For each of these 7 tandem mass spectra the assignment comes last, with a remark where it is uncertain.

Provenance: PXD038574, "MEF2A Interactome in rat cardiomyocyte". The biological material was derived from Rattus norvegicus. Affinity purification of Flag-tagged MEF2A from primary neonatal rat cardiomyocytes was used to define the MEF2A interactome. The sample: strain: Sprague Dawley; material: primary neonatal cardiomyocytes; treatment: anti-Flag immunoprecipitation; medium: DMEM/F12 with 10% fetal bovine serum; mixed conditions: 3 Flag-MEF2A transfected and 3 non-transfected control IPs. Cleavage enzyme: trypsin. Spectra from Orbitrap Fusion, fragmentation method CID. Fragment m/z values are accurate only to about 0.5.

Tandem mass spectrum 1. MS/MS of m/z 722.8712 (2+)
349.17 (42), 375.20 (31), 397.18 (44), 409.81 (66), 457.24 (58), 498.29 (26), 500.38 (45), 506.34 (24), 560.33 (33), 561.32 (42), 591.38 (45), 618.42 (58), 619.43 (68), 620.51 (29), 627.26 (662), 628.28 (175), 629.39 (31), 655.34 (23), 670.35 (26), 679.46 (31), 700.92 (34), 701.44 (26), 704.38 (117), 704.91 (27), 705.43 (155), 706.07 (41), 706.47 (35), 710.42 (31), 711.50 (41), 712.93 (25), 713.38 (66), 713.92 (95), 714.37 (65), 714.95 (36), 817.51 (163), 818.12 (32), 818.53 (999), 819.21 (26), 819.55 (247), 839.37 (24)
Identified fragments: -
Best match: not identified

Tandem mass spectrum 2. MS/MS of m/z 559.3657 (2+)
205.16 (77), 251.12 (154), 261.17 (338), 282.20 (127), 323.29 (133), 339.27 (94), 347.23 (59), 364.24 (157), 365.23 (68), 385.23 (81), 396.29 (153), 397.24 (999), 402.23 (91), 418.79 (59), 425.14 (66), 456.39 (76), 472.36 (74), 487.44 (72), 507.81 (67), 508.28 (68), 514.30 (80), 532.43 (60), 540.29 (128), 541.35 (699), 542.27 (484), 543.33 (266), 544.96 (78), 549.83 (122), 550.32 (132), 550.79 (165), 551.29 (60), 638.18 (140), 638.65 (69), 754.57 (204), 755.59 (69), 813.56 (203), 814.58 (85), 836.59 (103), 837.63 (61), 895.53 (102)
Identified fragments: -
Best match: no reliable match

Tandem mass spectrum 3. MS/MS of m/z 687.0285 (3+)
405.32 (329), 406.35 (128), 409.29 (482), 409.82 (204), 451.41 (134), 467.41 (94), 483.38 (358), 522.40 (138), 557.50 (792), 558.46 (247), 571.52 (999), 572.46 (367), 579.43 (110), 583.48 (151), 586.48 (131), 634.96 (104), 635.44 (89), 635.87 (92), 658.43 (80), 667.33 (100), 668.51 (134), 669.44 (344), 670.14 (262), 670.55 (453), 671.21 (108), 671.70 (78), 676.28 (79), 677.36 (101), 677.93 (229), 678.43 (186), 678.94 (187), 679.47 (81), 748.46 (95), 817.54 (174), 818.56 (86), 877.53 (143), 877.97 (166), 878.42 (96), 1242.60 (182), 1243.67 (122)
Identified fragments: 451.41 is y(1) | 522.40 is y(2) | 817.54 is y(5) | 409.29 is y(5)^2 | 748.46 is b(5) | 1242.60 is b(9) | 670.55 is b(10)^2 | 818.56 is y(5) isotope | 1243.67 is b(9) isotope
Best match: (itraq8)-GDATVSYEDPPTAK(itraq8)
Match probability: 75%

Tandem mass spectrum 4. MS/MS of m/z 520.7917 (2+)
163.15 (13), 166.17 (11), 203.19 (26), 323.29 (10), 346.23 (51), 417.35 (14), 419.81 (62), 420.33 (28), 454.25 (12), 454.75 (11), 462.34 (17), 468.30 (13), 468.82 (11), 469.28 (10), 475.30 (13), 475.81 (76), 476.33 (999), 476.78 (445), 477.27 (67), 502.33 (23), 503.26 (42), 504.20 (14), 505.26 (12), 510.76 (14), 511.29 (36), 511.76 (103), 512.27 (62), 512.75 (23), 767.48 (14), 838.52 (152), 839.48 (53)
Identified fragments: 203.19 is y(2) | 420.33 is b(1) | 767.48 is b(4) | 838.52 is b(5) | 511.76 is parent-H2O^2 | 839.48 is b(5) isotope
Best match: (itraq8)-DYLAAIA
Match probability: 25%
Other contenders: (itraq8)-DYLAALA (confidence 25%)
Mass alone cannot separate the I and L versions.

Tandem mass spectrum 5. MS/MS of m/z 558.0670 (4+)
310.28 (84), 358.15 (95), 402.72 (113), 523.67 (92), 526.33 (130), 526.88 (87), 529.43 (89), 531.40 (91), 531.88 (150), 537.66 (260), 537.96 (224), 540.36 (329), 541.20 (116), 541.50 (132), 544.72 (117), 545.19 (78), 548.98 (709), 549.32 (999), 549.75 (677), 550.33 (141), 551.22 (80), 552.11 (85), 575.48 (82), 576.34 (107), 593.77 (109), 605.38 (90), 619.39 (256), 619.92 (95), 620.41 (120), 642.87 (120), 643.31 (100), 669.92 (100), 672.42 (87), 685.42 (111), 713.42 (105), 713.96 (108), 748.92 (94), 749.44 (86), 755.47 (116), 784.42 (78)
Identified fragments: 669.92 is y(9)^2 | 713.42 is y(10)^2 | 748.92 is y(11)^2 | 784.42 is y(12)^2 | 575.48 is b(3) | 540.36 is b(9)^2 | 619.39 is y(5) or y(8)^2
Best match: (itraq8)-QAASAASTSVK(itraq8)PIFSR
Match probability: 90%
Error: -15.7 ppm
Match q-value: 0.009

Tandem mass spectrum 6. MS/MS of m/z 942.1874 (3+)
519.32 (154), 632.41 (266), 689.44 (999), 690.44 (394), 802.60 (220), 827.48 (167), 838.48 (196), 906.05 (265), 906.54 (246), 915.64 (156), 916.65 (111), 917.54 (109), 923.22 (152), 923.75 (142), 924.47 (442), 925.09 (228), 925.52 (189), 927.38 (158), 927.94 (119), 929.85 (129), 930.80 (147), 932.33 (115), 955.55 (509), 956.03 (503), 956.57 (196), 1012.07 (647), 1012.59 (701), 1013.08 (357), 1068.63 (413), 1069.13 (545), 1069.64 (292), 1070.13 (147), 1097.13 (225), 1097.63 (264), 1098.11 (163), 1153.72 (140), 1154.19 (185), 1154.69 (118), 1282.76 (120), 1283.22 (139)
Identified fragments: 519.32 is y(4) | 632.41 is y(5) | 689.44 is y(6) | 802.60 is y(7) | 915.64 is y(8) | 1097.63 is b(8) | 955.55 is b(16)^2 | 1012.07 is b(17)^2 | 1068.63 is b(18)^2 | 1097.13 is b(19)^2 | 1153.72 is b(20)^2 | 906.05 is b(15)^2 or y(17)-H2O^2 | 690.44 is y(6) isotope | 916.65 is y(8) isotope
Best match: (itraq8)-FLGGTTDTTILEADAVLLGLQESR
Match probability: 90%
Error: +8.2 ppm
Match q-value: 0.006

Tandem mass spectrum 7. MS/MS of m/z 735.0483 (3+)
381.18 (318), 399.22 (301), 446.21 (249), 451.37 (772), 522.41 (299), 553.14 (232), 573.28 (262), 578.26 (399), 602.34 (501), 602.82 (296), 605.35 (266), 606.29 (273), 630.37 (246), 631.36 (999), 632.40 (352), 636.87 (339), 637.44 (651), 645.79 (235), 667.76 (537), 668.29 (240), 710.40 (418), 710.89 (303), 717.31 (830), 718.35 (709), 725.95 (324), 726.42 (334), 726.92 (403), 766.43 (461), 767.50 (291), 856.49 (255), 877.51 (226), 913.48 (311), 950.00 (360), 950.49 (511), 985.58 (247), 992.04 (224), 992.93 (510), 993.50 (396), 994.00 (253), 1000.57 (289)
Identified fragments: 451.37 is y(1) | 522.41 is y(2) | 637.44 is y(3) | 766.43 is y(4) | 913.48 is y(5) | 1000.57 is y(6) | 856.49 is b(5) | 985.58 is b(6) | 602.34 is b(8)^2 | 645.79 is b(9)^2 | 636.87 is b(9)-H2O^2 | 710.40 is b(10)-H2O^2 | 767.50 is y(4) isotope
Best match: (itraq8)-GYAFIEFASFEDAK(itraq8)
Match probability: 99%
Error: -10.3 ppm
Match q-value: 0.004